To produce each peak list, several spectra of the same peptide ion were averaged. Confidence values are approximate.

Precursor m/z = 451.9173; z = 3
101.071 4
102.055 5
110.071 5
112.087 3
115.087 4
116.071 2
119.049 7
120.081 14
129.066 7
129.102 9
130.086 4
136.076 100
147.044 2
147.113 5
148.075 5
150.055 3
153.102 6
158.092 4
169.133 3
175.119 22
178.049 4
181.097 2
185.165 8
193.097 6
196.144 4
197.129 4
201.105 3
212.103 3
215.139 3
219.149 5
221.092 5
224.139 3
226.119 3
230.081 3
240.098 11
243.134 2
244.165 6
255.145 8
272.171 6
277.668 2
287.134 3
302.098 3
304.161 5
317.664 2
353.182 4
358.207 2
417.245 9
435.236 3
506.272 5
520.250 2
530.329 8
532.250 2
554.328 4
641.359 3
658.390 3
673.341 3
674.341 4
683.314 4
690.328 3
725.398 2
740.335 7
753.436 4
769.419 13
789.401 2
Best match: KTIVDENPVNPK (prob. 0.90)
Molecular formula: C59H100N16O20
Theoretical neutral mass: 1352.7300 Da
Share of listed intensity explained: 10%
Order not fixed by the main ion series: K1-N7, P8-V9
Peak identities:
102.06 E immonium
129.10 y1-H2O
130.09 y1-NH3
147.11 y1
244.17 y2
277.67 y5²⁺
358.21 y3
554.33 y5

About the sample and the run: The sample derives from Escherichia coli. Precursor fragmentation: HCD.